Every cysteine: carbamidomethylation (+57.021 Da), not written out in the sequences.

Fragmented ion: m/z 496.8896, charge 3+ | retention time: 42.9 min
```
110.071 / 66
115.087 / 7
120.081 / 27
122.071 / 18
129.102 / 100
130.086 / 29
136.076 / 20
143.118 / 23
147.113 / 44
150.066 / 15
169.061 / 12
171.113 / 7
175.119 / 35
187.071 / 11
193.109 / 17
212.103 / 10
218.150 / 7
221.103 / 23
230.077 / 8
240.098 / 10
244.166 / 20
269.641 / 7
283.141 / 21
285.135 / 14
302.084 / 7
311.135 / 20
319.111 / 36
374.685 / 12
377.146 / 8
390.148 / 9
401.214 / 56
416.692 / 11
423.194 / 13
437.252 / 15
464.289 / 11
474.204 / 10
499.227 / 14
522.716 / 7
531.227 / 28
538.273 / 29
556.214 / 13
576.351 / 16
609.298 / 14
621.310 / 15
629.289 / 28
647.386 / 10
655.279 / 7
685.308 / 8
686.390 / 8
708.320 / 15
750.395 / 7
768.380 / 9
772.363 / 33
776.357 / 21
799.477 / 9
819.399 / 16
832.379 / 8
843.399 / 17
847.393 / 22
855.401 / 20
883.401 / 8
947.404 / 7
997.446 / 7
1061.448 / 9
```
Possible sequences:
#1 EGAAVNDFM[Oxidation]HPER [99%]
Matched intensity: 36% | Cleavages seen: 8 of 12 | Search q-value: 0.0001 | Protein: UDP-glucose 6-dehydrogenase (GQ588_09945, A0A857DJF3) | Protein's organism: Dehalobacter restrictus | Stretches of unproven order: E1-G2, A3-V5, P11-E12
Peak labels: imm. H at 110.07, y3 at 401.21, y1 at 175.12, y4 at 538.27, y8++ at 531.23, imm. F at 120.08, b4-H2O at 311.14, y5-CH4SO at 621.31, y8-CH4SO++ at 499.23, b2-H2O at 169.06, b2 at 187.07, y6++ at 416.69, b3-H2O at 240.10, y7++ at 474.20, y8 at 1061.45, y6-CH4SO at 768.38, y6 at 832.38, y5 at 685.31, int. NDF at 377.15, y7-CH4SO at 883.40, y8-CH4SO at 997.45, y4++ at 269.64, y7 at 947.40, y8-NH3++ at 522.72

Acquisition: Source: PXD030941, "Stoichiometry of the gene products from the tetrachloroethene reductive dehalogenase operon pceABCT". The sample derives from Dehalobacter restrictus. Cell-free extracts and soluble and membrane fractions from cultures grown on H2 with tetrachloroethene were analysed by discovery shotgun proteomics. These runs guided peptide selection for a targeted, heavy-peptide quantification. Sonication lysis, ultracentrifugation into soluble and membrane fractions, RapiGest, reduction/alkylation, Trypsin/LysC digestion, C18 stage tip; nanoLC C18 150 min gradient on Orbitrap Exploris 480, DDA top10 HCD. Cleavage enzyme: trypsin. Spectra were acquired by HCD fragmentation; the instrument was Orbitrap Exploris 480.